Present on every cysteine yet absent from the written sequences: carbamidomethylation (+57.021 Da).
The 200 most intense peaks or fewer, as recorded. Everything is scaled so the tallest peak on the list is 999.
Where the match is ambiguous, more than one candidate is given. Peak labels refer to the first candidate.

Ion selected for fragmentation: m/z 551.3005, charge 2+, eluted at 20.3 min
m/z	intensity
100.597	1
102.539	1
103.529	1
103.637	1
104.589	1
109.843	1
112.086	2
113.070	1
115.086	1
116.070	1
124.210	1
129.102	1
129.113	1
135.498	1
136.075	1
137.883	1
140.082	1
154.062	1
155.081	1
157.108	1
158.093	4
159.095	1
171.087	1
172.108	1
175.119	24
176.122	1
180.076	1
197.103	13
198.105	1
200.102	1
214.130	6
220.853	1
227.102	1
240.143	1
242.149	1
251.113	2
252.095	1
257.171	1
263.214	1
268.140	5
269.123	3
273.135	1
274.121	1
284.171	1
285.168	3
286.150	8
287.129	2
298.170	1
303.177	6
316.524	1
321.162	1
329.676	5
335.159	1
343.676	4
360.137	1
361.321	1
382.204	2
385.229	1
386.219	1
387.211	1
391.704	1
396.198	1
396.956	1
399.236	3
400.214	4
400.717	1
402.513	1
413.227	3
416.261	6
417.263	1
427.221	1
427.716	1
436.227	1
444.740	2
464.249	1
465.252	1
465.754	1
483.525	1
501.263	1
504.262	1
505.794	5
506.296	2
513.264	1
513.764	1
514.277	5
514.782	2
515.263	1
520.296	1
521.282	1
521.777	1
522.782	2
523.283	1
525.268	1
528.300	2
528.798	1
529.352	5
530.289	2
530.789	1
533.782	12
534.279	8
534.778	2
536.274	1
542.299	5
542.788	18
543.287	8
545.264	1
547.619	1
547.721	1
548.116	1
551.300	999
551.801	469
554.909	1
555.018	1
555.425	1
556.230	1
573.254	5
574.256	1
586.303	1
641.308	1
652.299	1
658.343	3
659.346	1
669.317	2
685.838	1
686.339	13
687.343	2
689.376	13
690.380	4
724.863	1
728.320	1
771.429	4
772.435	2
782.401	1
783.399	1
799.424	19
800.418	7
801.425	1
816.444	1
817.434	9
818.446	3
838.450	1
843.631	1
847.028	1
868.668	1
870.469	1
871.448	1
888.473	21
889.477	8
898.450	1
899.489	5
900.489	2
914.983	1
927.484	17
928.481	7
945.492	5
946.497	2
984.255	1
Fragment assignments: 112.09: immonium R-NH3 | 129.11: immonium R | 157.11: y1-H2O | 158.09: y1-NH3 | 159.10: y1-NH3 M+1 | 172.11: AQ-CO internal | 175.12: y1 | 176.12: y1 M+1 | 197.10: b2-NH3 | 198.11: b2-NH3 M+1 | 200.10: AQ internal | 214.13: b2 | 242.15: LQ internal | 257.17: a3 | 268.14: b3-NH3 | 274.12: CL internal | 285.17: b3 | 286.15: y2-NH3 | 287.13: b5 2+ | 303.18: y2 | 335.16: b6-NH3 2+ | 343.68: b6 2+ | 385.23: a4 | 391.70: b7-NH3 2+ | 396.20: b4-NH3 | 399.24: y3-NH3 | 400.21: b7 2+ | 400.72: b7 2+ M+1 | 413.23: b4 | 416.26: y3 | 417.26: y3 M+1 | 436.23: y7-NH3 2+ | 444.74: y7 2+ | 464.25: b8 2+ | 514.28: y8-NH3 2+ | 514.78: y8-NH3 2+ M+1 | 515.26: QCLL internal | 522.78: y8 2+ | 523.28: y8 2+ M+1 | 529.35: y4 | 542.30: p-H2O 2+ | 542.79: p-NH3 2+ | 543.29: p-NH3 2+ M+1 | 545.26: a5 | 551.30: p 2+ | 551.80: p 2+ M+1 | 556.23: b5-NH3 | 573.25: b5 | 574.26: b5 M+1 | 658.34: a6 | 659.35: a6 M+1 | 669.32: b6-NH3 | 686.34: b6 | 687.34: b6 M+1 | 689.38: y5 | 690.38: y5 M+1 | 771.43: a7 | 772.44: a7 M+1 | 782.40: b7-NH3 | 783.40: b7-NH3 M+1 | 799.42: b7 | 800.42: y6-NH3 | 801.43: y6-NH3 M+1 | 817.43: y6 | 871.45: y7-NH3 | 888.47: y7 | 889.48: y7 M+1 | 899.49: a8 | 900.49: a8 M+1 | 927.48: b8 | 928.48: b8 M+1
Candidates: {"GRAQCLLQR": "99%"}
PTMs: only the fixed ones
Theoretical neutral mass: 1100.5873 Da
Precursor mass error: -0.8 ppm
Matched intensity: 94%
Bond coverage: 8 of 8

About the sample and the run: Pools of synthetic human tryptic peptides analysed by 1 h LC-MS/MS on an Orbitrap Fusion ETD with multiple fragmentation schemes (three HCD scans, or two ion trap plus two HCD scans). Conditions of this sample: run type: standard. Fragmentation was done with HCD. These are synthetic peptides, not a digest.